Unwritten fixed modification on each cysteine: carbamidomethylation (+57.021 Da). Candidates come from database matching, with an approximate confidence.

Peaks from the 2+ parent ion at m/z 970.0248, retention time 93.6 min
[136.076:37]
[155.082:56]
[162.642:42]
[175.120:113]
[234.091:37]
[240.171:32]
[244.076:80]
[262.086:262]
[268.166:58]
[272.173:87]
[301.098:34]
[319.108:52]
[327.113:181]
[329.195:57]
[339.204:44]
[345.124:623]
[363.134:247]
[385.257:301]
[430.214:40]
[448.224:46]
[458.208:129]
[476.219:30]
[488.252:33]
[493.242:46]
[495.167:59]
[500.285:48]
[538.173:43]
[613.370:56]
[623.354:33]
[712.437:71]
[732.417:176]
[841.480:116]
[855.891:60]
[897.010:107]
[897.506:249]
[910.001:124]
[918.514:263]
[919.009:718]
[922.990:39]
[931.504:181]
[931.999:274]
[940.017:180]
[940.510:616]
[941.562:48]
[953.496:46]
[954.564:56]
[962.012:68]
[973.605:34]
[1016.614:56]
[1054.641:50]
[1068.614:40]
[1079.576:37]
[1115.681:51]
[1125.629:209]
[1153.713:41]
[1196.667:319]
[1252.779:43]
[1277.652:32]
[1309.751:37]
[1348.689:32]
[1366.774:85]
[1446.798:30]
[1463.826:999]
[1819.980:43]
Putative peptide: CTTLPGIAGNIEVIDLPR
Probability correct: 0.99
Modified residues: only the fixed ones; Molecular formula: C84H143N23O27S; Theoretical neutral mass: 1938.0244 Da; Share of listed intensity explained: 52%; Bonds covered: 16 of 17; Observed mass: 1938.035 Da
Labelled peaks: 155.082 -> internal PG, 175.120 -> y_1, 234.091 -> a_2, 244.076 -> b_2-H2O, 262.086 -> b_2, 268.166 -> internal LPG, 272.173 -> y_2, 339.204 -> internal PGIA, 345.124 -> b_3-H2O, 363.134 -> b_3, 385.257 -> y_3, 448.224 -> a_4, 458.208 -> b_4-H2O, 476.219 -> b_4, 500.285 -> y_4, 613.370 -> y_5, 712.437 -> y_6, 732.417 -> y_14^2+, 841.480 -> y_7, 954.564 -> y_8, 1068.614 -> y_9, 1125.629 -> y_10, 1196.667 -> y_11, 1309.751 -> y_12, 1366.774 -> y_13, 1446.798 -> y_14-NH3, 1463.826 -> y_14

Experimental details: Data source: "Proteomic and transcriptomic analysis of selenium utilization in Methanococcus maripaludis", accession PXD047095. Sampled organism(s): Methanococcus maripaludis. Recorded for this sample: strain: JJ (DSM 2067); genome: CP026606; material: cells; medium: McSe medium. The digestion used trypsin. Fragmentation: HCD; instrument: Q Exactive.